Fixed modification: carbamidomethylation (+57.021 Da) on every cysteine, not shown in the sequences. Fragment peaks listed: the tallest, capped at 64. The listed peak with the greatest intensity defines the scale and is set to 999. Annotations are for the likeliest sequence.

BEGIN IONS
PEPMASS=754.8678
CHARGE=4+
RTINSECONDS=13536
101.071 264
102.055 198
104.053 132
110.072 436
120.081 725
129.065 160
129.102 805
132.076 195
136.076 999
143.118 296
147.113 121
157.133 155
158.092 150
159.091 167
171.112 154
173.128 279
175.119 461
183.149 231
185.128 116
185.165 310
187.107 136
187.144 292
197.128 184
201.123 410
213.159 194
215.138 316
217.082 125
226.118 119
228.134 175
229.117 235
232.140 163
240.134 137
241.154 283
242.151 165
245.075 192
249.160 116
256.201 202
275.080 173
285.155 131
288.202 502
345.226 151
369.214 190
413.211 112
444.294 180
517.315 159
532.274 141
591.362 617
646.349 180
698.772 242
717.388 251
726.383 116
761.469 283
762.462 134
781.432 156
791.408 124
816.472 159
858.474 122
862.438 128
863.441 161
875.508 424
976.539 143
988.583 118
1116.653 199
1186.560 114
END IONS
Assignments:
  175.119 y1
  232.140 y2
  345.226 y3
  444.294 y4
  591.362 y5
  761.469 y7
  875.508 y8
  988.583 y9
  1116.653 y11
  275.080 b2
  698.772 b12²⁺
  158.092 y1-NH3
  858.474 y8-NH3
  242.151 internal IGA
  285.155 internal LNG
  102.055 E immonium
  120.081 F immonium
  136.076 Y immonium
Putative IDs:
* NCGSFTREEADEYIDIGALNGIFVLGR (probable)
Modified residues: only the fixed ones | Theoretical neutral mass: 3015.4396 Da | Protein: ATP-citrate synthase (ACLY, P53396) | Location: 1039-1065 | Taxon: Homo sapiens | Precursor neutral mass: 3015.442 Da | Order not shown by the fragments: N1-C2, G3-E12, Y13-I16, G17-A18, G21-I22

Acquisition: Species sampled: Homo sapiens. Conditions of this sample: material: fibroblast cells; treatment: interleukin 1-beta; extract: nuclear protein fraction; method: data-dependent LC-MS/MS, Q Exactive, label-free. The sample was digested using trypsin. Fragmentation | HCD.